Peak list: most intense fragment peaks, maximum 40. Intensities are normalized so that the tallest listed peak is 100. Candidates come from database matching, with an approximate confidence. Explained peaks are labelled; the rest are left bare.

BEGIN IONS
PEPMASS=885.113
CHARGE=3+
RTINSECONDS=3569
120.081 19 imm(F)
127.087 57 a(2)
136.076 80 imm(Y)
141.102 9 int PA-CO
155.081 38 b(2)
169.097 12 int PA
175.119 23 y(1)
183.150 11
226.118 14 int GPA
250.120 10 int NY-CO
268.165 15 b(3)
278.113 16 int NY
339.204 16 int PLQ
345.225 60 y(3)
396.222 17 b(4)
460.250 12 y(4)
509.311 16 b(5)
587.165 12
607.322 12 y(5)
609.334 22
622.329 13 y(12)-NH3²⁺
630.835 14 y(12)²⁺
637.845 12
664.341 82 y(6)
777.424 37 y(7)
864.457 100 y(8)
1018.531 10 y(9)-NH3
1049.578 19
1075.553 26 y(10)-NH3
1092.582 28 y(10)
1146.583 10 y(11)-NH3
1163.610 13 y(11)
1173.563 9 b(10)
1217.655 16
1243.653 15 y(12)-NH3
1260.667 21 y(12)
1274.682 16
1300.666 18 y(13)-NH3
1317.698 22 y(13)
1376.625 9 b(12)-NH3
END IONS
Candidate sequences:
1. GPLQLSWNYNYGPAGK[+43.0058]SIGFDGLR | 90%
Modified residues: carbamylation on K16
Elemental formula: C121H177N33O35
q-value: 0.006
Source protein: chitinase (OLEA9_A060505, A0A8S0PUT7)
Protein's organism: Olea europaea

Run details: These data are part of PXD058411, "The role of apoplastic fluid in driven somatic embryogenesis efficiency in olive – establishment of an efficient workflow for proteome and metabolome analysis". Material from Olea europaea subsp. europaea was analysed. Sample details: strain: cultivar Galega vulgar, embryogenic line; material: conditioned culture medium (secretome). Enzyme used for proteolysis: trypsin. The instrument in this experiment was Orbitrap Exploris 240.